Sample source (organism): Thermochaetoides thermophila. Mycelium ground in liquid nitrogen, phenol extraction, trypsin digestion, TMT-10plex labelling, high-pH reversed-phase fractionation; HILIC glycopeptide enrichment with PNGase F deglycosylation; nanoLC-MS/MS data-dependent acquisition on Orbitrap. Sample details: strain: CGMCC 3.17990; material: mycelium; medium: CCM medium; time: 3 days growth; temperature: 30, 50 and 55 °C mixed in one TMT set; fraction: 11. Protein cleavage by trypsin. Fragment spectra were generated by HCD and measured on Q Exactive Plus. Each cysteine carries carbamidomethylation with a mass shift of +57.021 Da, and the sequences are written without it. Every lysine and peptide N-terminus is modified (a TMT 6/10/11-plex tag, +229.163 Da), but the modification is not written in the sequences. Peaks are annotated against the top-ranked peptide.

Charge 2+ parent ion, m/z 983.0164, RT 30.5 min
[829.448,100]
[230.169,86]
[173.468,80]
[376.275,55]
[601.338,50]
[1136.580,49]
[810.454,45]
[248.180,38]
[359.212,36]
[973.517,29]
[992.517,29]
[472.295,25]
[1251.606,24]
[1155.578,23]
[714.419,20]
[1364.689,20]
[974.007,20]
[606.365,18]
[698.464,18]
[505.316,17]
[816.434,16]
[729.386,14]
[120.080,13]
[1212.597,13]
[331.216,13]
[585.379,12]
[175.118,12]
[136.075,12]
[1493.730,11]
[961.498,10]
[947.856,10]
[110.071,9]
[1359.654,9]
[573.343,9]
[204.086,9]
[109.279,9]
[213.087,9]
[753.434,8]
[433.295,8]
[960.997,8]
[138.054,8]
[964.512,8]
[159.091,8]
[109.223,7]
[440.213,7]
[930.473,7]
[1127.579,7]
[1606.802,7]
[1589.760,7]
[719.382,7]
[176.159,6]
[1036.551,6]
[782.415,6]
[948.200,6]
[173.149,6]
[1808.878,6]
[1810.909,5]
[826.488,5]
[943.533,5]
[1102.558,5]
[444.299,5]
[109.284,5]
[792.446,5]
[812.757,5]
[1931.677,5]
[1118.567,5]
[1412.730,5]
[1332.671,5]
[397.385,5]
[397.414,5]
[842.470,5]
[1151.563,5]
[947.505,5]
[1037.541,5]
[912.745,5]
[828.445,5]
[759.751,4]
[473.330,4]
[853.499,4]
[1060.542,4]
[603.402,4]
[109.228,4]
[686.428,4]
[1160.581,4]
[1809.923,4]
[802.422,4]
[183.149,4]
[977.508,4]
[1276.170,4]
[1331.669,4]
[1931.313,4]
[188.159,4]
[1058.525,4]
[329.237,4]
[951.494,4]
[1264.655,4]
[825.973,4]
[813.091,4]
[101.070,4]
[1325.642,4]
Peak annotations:
* 829.448 = b5+
* 230.169 = cleaved tag
* 376.275 = y1+
* 601.338 = b3+
* 1136.580 = y7+
* 810.454 = y5+
* 359.212 = b1+
* 973.517 = y6+
* 992.517 = b6+
* 472.295 = b2+
* 1251.606 = y8+
* 1155.578 = b7+
* 714.419 = b4+
* 1364.689 = y9+
* 974.007 = precursor-H2O++
* 606.365 = y3+
* 505.316 = y2+
* 120.080 = immonium F
* 1212.597 = b8+
* 331.216 = a1+
* 136.075 = immonium Y
* 1493.730 = y10+
* 1359.654 = b9+
* 573.343 = a3+
* 753.434 = y4+
* 964.512 = a6+
* 1127.579 = a7+
* 1606.802 = y11+
* 1589.760 = b11+
* 444.299 = a2+
* 792.446 = y5-H2O+
* 1118.567 = y7-H2O+
* 1332.671 = a9+ isotope
* 686.428 = a4+
* 1331.669 = a9+
Possible identities:
- ELELDYYGFTEK - 99%
Monoisotopic mass: 1964.0185 Da
Matched intensity: 61%
Source protein: 2-oxoglutarate dehydrogenase, mitochondrial (CTHT_0001270, G0RZ09)
Position in protein: 180-191
Organism: Chaetomium thermophilum
Precursor neutral mass: 1964.018 Da